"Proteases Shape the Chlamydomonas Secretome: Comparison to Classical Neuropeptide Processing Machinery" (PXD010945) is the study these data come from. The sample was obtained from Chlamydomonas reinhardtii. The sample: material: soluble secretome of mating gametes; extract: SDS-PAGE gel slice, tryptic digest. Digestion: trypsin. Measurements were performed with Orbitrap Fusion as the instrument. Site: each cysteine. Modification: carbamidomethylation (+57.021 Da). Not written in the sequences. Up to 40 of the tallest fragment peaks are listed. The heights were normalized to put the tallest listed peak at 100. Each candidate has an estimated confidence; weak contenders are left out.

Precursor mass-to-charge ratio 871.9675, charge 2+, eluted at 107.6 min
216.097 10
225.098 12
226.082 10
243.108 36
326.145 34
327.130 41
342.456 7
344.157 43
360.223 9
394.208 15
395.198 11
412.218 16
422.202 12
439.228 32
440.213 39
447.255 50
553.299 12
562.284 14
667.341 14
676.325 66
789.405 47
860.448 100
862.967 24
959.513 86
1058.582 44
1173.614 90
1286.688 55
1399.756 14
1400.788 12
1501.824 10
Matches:
- QNTLLDVVAINDSGGVK (firm)
Elemental formula: C74H127N21O27
Calculated mass: 1741.9210 Da
Share of listed intensity explained: 91%
Bonds covered: 12 of 16
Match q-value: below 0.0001
Protein: Glyceraldehyde-3-phosphate dehydrogenase A, chloroplastic (GAPA, P50362)
Position in protein: 60-76
Neutral mass: 1741.920 Da
What each peak is:
int. NT	216.097
b2-18	225.098
b2-17	226.082
b2	243.108
b3-18	326.145
b3-17	327.130
b3	344.157
y4	360.223
b4-18	439.228
b4-17	440.213
y5	447.255
b5-17	553.299
y6	562.284
b6-18	667.341
y7	676.325
y8	789.405
y9	860.448
prec-18^2	862.967
y10	959.513
y11	1058.582
y12	1173.614
y13	1286.688
y14	1399.756